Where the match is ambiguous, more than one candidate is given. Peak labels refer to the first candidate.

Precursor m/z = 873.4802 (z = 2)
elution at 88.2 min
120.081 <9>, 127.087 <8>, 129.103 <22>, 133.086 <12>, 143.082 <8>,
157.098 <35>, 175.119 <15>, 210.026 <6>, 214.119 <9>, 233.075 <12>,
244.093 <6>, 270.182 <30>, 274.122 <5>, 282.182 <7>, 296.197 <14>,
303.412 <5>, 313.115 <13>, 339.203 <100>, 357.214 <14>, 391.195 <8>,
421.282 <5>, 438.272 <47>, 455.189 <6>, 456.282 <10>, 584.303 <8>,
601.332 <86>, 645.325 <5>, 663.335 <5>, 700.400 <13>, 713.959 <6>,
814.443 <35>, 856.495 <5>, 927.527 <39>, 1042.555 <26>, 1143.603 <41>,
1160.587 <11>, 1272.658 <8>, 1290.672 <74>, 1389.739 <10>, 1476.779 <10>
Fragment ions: y1+ +R 175.119, y3+ +SE 391.195, y5+ +PI 601.332, y6+ +V 700.400, y7+ +N 814.443, y8+ +I 927.527, y9+ +D 1042.555, y10+ +T 1143.603, y11+ +F 1290.672, y12+ +V 1389.739, y13+ +S 1476.779, b1+ +[Carbamyl]-I 157.098, b2+ +L 270.182, b3+ +S 357.214, b4+ +V 456.282, y5-NH3+ 584.303, y11-H2O+ 1272.658, b3-H2O+ 339.203, b4-H2O+ 438.272, a1+ 129.103, internal NV 214.119, imm(F) 120.081
Hits:
#1 [Carbamyl]-ILSVFTDINVPISER	fairly confident, 90%
Calculated monoisotopic mass: 1744.9360 Da | Precursor error: +5.7 ppm | Backbone bonds with an ion: 12 of 14 | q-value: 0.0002 | From protein: Na+-translocating membrane potential-generating system MpsC domain-containing protein (NITINOP_0836, A0A0S4KMZ9) | Location: 85-99

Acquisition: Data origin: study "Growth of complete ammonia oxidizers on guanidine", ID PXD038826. The material is from Candidatus Nitrospira inopinata. Enzymatic digestion was performed using trypsin. Fragment spectra were generated by HCD and measured on Q Exactive HF.